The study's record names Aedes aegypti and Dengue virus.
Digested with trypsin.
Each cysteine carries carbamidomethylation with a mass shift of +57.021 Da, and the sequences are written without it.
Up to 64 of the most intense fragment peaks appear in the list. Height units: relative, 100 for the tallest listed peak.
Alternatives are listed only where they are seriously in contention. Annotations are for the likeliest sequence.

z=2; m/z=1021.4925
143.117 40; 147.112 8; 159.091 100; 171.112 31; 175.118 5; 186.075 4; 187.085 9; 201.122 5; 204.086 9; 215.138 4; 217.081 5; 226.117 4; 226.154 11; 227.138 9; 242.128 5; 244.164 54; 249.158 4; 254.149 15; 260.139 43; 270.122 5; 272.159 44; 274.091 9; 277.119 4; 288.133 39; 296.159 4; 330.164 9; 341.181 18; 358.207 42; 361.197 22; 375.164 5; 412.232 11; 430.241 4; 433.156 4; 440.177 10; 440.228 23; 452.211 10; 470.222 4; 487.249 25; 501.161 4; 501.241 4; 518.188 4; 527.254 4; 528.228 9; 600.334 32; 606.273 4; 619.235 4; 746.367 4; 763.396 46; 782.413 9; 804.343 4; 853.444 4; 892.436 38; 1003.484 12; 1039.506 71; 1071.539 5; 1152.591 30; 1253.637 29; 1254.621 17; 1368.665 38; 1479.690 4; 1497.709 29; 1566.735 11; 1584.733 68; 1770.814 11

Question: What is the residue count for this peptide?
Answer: Number of residues: 17.

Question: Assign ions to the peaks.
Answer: y1 147.112; y2 244.164; y3 358.207; y4 487.249; y5 600.334; y6 763.396; y7 892.436; y8 1039.506; y9 1152.591; y10 1253.637; y11 1368.665; y12 1497.709; y13 1584.733; y14 1770.814; b2 171.112; b3 272.159; y2-H2O 226.154; y2-NH3 227.138; y3-NH3 341.181; y4-NH3 470.222; y6-NH3 746.367; y12-H2O 1479.690; y13-H2O 1566.735; b3-H2O 254.149; b4-H2O 440.228; b5-H2O 527.254; a2 143.117; internal IT 215.138; internal SE 217.081; internal TW-CO 260.139; internal TW-H2O 270.122; internal FE 277.119; internal TW 288.133; internal DTL 330.164; internal TWS 375.164; internal SEDT 433.156; internal FEY 440.177; internal WSED 518.188; imm(W) 159.091

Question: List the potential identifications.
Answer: {"GITWSEDTLFEYLENPK": "very high"}

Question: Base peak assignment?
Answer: m/z 159.091 corresponds to imm(W), i.e. the immonium ion of tryptophan.

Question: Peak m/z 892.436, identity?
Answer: m/z 892.436, ion y7, the last 7 residues (EYLENPK), charge 1+.